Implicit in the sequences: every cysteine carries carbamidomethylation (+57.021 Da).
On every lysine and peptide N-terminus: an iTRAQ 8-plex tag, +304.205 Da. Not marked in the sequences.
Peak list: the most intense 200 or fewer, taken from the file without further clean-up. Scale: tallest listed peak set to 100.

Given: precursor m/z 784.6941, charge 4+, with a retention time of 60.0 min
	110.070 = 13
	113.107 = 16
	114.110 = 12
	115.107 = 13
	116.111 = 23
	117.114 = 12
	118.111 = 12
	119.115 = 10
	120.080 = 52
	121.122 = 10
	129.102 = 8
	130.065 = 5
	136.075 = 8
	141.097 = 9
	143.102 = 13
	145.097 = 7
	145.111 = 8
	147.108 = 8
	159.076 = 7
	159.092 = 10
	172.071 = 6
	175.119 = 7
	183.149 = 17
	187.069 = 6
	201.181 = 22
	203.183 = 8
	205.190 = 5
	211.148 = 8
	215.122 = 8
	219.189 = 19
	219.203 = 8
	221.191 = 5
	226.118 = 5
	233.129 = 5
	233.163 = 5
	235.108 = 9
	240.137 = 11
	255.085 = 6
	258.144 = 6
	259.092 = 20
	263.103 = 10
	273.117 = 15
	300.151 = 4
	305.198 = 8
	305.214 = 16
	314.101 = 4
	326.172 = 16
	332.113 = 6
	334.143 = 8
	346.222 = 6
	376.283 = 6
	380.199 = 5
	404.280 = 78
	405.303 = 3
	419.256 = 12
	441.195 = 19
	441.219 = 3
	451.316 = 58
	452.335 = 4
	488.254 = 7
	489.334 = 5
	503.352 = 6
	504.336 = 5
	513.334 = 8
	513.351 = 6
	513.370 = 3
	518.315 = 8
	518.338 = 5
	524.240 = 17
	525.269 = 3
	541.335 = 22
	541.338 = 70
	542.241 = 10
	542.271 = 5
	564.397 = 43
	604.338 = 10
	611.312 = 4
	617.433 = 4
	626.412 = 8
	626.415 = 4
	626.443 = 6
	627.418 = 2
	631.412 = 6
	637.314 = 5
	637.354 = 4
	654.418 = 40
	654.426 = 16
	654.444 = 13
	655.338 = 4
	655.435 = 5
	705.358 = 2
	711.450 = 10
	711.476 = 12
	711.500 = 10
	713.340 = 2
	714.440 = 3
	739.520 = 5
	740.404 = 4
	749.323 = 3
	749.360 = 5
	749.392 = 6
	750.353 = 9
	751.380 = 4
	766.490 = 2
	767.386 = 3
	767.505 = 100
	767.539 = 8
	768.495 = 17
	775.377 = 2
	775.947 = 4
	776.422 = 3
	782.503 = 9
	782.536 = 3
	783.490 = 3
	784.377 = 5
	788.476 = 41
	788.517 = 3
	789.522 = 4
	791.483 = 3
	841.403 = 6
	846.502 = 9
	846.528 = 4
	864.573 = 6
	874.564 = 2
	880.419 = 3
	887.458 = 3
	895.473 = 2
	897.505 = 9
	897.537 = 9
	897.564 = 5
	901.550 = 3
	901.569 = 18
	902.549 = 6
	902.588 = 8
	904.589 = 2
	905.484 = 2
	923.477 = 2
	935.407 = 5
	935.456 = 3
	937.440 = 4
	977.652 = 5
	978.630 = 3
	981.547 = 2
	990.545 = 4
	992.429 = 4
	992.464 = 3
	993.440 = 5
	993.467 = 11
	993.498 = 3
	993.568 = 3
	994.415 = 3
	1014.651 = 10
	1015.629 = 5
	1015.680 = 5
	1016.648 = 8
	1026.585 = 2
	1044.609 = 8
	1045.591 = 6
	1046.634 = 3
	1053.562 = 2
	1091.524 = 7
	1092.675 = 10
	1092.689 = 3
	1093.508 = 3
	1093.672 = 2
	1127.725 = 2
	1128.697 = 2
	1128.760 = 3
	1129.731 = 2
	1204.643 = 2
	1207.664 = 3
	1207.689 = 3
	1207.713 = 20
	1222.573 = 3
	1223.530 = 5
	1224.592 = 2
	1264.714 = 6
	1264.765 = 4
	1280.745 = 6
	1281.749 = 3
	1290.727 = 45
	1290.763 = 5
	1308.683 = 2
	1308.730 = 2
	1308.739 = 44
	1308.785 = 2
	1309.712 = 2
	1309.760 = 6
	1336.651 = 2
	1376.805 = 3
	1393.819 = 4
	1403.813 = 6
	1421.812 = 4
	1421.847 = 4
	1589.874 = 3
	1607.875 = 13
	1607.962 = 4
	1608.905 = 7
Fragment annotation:
451.316,y1 +K
564.397,y2 +L
711.476,y3 +F
782.503,y4 +A
897.537,y5 +D
1044.609,y6 +F
404.280,b1 +V
541.338,b2 +H
654.426,b3 +I
767.505,b4 +L
864.573,b5 +P
977.652,b6 +I
489.334,b6++
1092.675,b7 +D
1207.713,b8 +D
1308.739,b9 +T
1421.847,b10 +I
775.947,b11++ +E
1607.875,b12 +G
1026.585,y6-H2O
1290.727,b9-H2O
1403.813,b10-H2O
1589.874,b12-H2O
981.547,b16-NH3++
1204.643,b20-NH3++
376.283,a1
513.351,a2
1280.745,a9
159.076,TG internal
172.071,GN internal
187.069,EG internal
235.108,FD-CO internal
258.144,GVT internal
263.103,FD internal
273.117,TGN internal
326.172,PID internal
441.195,PIDD internal
110.070,imm. H
305.214,cleaved tag
113.107,reporter ion
114.110,reporter ion
115.107,reporter ion
116.111,reporter ion
117.114,reporter ion
118.111,reporter ion
119.115,reporter ion
121.122,reporter ion
655.435,b3 iso1
1093.672,b7 iso1
1281.749,a9 iso1
Sequences that fit:
1. VHILPIDDTIEGVTGNLFDAFLK, 99%
Elemental formula: C131[13C]14H231N33[15N]2O41
Calculated mass: 3134.7477 Da
Explained intensity: 46%
Backbone bonds with an ion: 18 of 22
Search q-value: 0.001

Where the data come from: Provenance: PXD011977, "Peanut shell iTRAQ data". Sample species: Arachis hypogaea. Sample conditions: run type: fraction series; material: shell; extract: high-pH reversed-phase peptide fraction; itraq channels: mixed treatment conditions. Proteolytic enzyme: trypsin. Tandem mass spectra were obtained on TripleTOF 5600.